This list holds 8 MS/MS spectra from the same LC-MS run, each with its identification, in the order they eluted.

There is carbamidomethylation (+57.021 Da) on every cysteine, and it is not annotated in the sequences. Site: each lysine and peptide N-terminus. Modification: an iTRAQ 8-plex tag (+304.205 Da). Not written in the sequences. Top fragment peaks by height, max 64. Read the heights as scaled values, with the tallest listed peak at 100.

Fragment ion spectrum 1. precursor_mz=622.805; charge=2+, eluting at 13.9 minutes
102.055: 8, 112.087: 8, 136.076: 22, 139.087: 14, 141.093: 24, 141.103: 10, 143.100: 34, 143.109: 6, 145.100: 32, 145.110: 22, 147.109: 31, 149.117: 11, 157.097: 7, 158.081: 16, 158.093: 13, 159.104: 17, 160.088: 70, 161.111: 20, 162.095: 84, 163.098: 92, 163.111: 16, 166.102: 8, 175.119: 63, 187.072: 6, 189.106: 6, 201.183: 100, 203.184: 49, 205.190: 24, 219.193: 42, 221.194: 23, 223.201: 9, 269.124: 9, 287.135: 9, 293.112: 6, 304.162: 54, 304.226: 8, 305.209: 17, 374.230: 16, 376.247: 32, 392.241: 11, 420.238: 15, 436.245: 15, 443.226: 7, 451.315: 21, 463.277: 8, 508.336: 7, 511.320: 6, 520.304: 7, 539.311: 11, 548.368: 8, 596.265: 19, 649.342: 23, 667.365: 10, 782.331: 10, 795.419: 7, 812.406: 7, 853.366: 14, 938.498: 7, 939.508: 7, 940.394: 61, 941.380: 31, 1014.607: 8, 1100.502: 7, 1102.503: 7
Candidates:
- SAGEYEER, probability 0.99
Modified residues: only the fixed ones
Calculated monoisotopic mass: 1243.5987 Da
Intensity explained: 21%
Protein's organism: Homo sapiens
Peak labels: y1 +R 175.12, y2 +E 304.16, y4 +YE 596.27, y6 +GE 782.33, y7 +A 853.37, b1 +S 392.24, b2 +A 463.28, b3 +G 520.30, b4 +E 649.34, b5 +Y 812.41, y1-NH3 158.09, y2-NH3 287.14, immonium E 102.06, immonium R-NH3 112.09, immonium Y 136.08, whole tag 305.21

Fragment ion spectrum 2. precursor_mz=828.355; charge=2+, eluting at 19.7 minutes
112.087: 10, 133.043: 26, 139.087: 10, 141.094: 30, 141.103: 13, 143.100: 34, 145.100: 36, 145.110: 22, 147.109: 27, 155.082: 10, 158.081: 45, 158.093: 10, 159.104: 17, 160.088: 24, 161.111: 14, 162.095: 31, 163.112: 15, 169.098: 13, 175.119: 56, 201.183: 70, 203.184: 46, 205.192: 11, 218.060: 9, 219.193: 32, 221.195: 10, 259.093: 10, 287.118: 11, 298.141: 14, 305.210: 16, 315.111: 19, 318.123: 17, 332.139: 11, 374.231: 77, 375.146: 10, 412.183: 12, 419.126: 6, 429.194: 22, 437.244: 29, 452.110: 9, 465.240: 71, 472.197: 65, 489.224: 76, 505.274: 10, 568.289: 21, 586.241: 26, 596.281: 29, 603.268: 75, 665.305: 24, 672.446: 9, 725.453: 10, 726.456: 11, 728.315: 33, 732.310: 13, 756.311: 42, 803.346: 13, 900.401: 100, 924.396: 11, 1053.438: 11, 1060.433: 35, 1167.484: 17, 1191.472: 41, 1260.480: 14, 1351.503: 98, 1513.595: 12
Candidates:
- CMCPAENPGCR, probability 0.99
Modified residues: only the fixed ones
Calculated monoisotopic mass: 1654.6991 Da
Intensity explained: 54%
Protein's organism: Homo sapiens
Peak labels: y1 +R 175.12, y4 +PGC 489.22, y5 +N 603.27, y6 +E 732.31, y7 +A 803.35, y8 +P 900.40, y9 +C 1060.43, y10 +M 1191.47, b1 +C 465.24, b2 +M 596.28, b3 +C 756.31, b5 +PA 924.40, b6 +E 1053.44, b7 +N 1167.48, y1-NH3 158.09, y2-NH3 318.12, y3-NH3 375.15, y4-NH3 472.20, y5-NH3 586.24, a1 437.24, a2 568.29, a3 728.32, internal PA-CO 141.10, internal PG 155.08, internal PA 169.10, internal GC 218.06, internal PAE 298.14, internal PGC 315.11, internal PAEN 412.18, immonium R-NH3 112.09, immonium C(cam) 133.04, whole tag 305.21

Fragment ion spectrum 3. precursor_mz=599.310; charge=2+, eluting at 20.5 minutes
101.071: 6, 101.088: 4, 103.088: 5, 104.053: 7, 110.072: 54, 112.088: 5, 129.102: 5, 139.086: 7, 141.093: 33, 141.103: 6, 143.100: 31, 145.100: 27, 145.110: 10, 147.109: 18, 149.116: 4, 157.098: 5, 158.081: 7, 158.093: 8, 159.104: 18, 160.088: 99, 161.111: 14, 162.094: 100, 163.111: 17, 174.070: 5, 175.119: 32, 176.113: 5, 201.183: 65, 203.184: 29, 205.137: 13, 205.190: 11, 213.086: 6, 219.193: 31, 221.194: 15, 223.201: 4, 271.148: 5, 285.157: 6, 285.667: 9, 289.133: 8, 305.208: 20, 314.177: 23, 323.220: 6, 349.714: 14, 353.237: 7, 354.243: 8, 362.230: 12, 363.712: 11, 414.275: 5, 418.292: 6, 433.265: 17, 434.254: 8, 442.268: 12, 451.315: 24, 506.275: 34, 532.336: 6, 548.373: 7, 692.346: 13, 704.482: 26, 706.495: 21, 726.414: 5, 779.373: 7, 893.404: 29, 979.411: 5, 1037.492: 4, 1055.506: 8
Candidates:
- GTNDSLMR, probability 0.90
Modified residues: only the fixed ones
Calculated monoisotopic mass: 1196.6126 Da
Intensity explained: 14%
Protein's organism: Homo sapiens
Peak labels: y1 +R 175.12, y4 +SLM 506.28, b1 +G 362.23, b4 +TND 692.35, b5 +S 779.37, y1-NH3 158.09, y2-NH3 289.13, immonium M 104.05, immonium R-NH3 112.09, whole tag 305.21

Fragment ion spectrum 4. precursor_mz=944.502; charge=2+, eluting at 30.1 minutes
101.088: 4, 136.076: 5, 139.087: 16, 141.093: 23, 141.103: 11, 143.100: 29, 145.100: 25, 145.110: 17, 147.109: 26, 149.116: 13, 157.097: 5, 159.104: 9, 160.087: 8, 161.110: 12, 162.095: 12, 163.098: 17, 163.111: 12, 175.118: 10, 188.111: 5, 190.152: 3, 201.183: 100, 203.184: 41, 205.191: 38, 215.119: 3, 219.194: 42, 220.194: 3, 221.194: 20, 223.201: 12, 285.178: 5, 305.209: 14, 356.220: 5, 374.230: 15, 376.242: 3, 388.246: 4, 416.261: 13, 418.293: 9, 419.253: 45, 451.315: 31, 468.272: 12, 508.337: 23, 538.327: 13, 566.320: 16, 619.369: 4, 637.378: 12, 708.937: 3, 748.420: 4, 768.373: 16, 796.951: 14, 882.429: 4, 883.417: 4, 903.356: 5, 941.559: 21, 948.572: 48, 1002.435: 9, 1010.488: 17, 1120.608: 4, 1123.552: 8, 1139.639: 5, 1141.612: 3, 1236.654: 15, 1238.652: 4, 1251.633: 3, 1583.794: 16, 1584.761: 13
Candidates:
- NFSDNQLQEGK, probability 0.99
Modified residues: only the fixed ones
Calculated monoisotopic mass: 1886.9948 Da
Intensity explained: 22%
Protein's organism: Homo sapiens
Peak labels: y1 +K 451.32, y2 +G 508.34, y3 +E 637.38, y7 1120.61, b1 +N 419.25, b2 +F 566.32, b4 +SD 768.37, b5 +N 882.43, b6 +Q 1010.49, b7 +L 1123.55, b8 +Q 1251.63, y3-H2O 619.37, y4-NH3 748.42, a2 538.33, whole tag 305.21

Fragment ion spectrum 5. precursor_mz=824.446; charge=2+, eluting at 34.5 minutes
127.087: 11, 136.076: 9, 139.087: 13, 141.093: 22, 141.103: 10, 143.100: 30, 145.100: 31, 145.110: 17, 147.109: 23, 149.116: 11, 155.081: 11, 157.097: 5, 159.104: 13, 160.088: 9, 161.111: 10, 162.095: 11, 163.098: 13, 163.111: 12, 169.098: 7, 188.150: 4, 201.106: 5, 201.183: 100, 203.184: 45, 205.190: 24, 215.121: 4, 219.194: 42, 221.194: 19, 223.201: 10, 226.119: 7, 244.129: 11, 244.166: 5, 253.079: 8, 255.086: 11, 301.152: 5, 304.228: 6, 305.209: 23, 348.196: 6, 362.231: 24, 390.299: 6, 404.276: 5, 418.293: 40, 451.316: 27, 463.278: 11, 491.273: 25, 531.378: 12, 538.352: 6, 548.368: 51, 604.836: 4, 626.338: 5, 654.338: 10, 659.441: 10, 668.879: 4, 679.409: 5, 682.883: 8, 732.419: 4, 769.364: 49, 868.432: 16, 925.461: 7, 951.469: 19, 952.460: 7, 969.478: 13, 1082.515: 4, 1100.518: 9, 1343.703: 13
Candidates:
- GEYDVTMPK, probability 0.99
Modified residues: only the fixed ones
Calculated monoisotopic mass: 1646.8799 Da
Intensity explained: 30%
Protein's organism: Homo sapiens
Peak labels: y1 +K 451.32, y2 +P 548.37, y3 +M 679.41, b1 +G 362.23, b2 +E 491.27, b3 +Y 654.34, b4 +D 769.36, b5 +V 868.43, b6 +T 969.48, b7 +M 1100.52, b6-H2O 951.47, b7-H2O 1082.52, a2 463.28, a3 626.34, immonium Y 136.08, whole tag 305.21

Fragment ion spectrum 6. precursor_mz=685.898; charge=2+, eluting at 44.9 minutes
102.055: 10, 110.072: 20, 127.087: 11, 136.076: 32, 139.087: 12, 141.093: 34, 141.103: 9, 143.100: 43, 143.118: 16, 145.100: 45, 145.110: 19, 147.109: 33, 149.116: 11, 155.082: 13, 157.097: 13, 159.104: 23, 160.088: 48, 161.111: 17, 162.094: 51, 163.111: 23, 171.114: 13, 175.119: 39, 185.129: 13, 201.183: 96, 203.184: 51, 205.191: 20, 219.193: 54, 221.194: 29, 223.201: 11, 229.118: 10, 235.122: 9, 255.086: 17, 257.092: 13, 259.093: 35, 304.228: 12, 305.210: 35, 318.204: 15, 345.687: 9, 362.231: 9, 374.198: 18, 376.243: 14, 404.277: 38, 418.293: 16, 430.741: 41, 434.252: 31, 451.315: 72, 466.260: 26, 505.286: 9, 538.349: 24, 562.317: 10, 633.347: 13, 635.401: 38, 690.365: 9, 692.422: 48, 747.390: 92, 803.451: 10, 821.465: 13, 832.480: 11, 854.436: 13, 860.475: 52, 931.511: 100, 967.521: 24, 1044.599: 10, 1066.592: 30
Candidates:
- VLTTAGSYVR, probability 0.90
Modified residues: only the fixed ones
Calculated monoisotopic mass: 1369.7872 Da
Intensity explained: 8%
Protein's organism: Homo sapiens
Peak labels: y1 +R 175.12, y8 854.44, y9 +L 967.52, b1 +V 404.28, immonium Y 136.08

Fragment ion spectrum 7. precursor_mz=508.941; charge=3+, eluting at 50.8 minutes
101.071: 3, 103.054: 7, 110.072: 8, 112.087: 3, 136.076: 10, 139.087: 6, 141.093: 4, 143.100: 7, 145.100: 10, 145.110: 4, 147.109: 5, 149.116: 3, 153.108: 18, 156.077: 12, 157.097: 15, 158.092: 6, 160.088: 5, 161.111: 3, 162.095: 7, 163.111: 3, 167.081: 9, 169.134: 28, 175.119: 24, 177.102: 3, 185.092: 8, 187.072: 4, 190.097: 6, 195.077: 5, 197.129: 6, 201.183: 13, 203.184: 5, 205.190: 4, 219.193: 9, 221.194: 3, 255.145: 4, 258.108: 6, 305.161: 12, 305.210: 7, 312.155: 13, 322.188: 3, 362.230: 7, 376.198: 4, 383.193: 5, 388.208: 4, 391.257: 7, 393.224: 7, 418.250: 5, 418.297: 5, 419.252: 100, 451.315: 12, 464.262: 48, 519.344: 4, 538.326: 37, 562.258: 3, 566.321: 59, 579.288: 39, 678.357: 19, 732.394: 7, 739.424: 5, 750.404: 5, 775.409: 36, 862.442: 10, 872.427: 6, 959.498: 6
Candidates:
- NFPSPVDAAFR, probability 0.99
Modified residues: only the fixed ones
Calculated monoisotopic mass: 1523.8039 Da
Intensity explained: 71%
Protein's organism: Homo sapiens
Peak labels: y1 +R 175.12, y2 +F 322.19, y3 +A 393.22, y4 +A 464.26, y5 +D 579.29, y6 +V 678.36, y7 +P 775.41, y7(2+) 388.21, y8 +S 862.44, y9 +P 959.50, b1 +N 419.25, b2 +F 566.32, b4 +PS 750.40, y1-NH3 158.09, y2-NH3 305.16, y3-NH3 376.20, y5-NH3 562.26, b4-H2O 732.39, a1 391.26, a2 538.33, internal PS-CO 157.10, internal PS-H2O 167.08, internal PV-CO 169.13, internal PS 185.09, internal DA 187.07, internal PV 197.13, internal DAA 258.11, internal PVD 312.16, internal PVDA 383.19, immonium R-NH3 112.09

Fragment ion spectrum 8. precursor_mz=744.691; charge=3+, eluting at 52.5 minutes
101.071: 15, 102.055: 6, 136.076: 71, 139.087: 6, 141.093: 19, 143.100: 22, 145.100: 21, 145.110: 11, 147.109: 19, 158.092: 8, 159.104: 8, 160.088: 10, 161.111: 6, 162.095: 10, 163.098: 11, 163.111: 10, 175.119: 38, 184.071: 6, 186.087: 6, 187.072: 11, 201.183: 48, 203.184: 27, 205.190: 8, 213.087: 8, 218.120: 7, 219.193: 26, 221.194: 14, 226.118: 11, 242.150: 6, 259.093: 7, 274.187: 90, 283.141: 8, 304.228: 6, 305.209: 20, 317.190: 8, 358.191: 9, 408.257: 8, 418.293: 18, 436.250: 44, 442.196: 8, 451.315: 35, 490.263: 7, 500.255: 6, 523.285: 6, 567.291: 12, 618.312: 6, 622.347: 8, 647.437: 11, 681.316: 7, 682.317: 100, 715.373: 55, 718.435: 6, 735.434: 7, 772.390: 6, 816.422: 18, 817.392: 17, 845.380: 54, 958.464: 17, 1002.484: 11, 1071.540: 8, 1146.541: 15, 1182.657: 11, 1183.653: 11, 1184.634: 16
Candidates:
- MMDYLQGSGETPQTDVR, probability 0.99
Modified residues: only the fixed ones
Calculated monoisotopic mass: 2231.0505 Da
Intensity explained: 56%
Protein's organism: Homo sapiens
Peak labels: y1 +R 175.12, y2 +V 274.19, y4 +TD 490.26, y5 +Q 618.31, y6 +P 715.37, y6(2+) 358.19, y7 +T 816.42, y9 +GE 1002.48, y11 +GS 1146.54, b1 +M 436.25, b2 +M 567.29, b3 +D 682.32, b4 +Y 845.38, b5 +L 958.46, y1-NH3 158.09, a1 408.26, a4 817.39, internal QG 186.09, internal GE 187.07, internal PQ 226.12, internal LQ 242.15, internal PQTD 442.20, immonium Q 101.07, immonium E 102.06, immonium Y 136.08

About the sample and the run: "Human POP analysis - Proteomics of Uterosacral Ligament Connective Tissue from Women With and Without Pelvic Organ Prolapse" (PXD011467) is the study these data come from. Organism(s): Homo sapiens. The study looks for proteins that differ in uterosacral ligament connective tissue between women with pelvic organ prolapse and control women. Tissue from four prolapse patients and four controls was labelled with iTRAQ, and the labelled samples were pooled and analysed together; candidates were checked by western blot. Experimental condition: material: uterosacral ligament connective tissue. For digestion, trypsin was used. Source instrument: Q Exactive.